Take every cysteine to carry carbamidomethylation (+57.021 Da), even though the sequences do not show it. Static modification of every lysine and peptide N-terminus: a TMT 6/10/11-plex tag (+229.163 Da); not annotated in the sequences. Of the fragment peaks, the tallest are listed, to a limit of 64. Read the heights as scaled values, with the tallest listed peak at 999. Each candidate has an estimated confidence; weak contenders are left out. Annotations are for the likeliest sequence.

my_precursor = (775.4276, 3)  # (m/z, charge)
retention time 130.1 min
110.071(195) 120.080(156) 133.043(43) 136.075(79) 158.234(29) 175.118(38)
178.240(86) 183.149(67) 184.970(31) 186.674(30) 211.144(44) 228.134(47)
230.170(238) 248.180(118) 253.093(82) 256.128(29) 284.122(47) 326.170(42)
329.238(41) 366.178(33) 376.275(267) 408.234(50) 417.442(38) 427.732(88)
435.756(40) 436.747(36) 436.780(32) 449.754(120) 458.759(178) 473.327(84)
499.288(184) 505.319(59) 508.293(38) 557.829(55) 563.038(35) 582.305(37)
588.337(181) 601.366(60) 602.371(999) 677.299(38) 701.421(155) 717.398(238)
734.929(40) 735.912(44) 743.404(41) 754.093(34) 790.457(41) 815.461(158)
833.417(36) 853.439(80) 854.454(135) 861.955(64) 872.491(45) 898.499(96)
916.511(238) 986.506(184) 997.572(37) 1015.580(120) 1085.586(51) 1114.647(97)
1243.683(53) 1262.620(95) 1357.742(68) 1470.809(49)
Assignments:
ion	m/z
y3	602.371
y1	376.275
b7	916.511
whole tag	230.170
y4	717.398
imm. H	110.071
b3-H2O	499.288
b4	588.337
b6	815.461
b5	701.421
y5	854.454
b8	1015.580
b9	1114.647
b7-H2O	898.499
y5 2+	427.732
int. HD	253.093
b14-NH3 2+	853.439
b11	1357.742
b14 2+	861.955
y2	505.319
b10	1243.683
b12	1470.809
int. LN	228.134
b1	329.238
b8-H2O	997.572
int. LHD	366.178
Possible peptides:
#1 VMGALNTVVENLHDPEK (99%)
Mods: only the fixed ones
Elemental formula: C96[13C]8H172N24[15N]2O31S
Calculated monoisotopic mass: 2323.2612 Da
Backbone bonds with an ion: 14 of 16
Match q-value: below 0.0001
Protein: superoxide dismutase (CYGB, A0ABI7YZ98)
Species: Felis catus
Neutral mass: 2323.261 Da
Residues whose order the peaks leave open: M2-A4

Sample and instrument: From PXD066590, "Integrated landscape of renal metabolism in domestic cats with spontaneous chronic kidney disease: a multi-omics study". The biological material was derived from Felis catus. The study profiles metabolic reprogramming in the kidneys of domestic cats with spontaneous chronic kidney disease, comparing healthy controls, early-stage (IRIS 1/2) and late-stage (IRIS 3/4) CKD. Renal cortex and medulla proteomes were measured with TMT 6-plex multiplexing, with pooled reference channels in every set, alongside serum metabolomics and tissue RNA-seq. Tissue bead-beaten in RIPA, spiked with beta-lactoglobulin, reduced, alkylated, acetone precipitated, trypsin/Lys-C digested, TMT 6-plex labelled, pooled, RP and SCX cleaned; nanoLC-MS/MS on Orbitrap Fusion Lumos, three injections per TMT set. Conditions of this sample: material: kidney medulla. Protease: trypsin. Instrument | Orbitrap Fusion Lumos.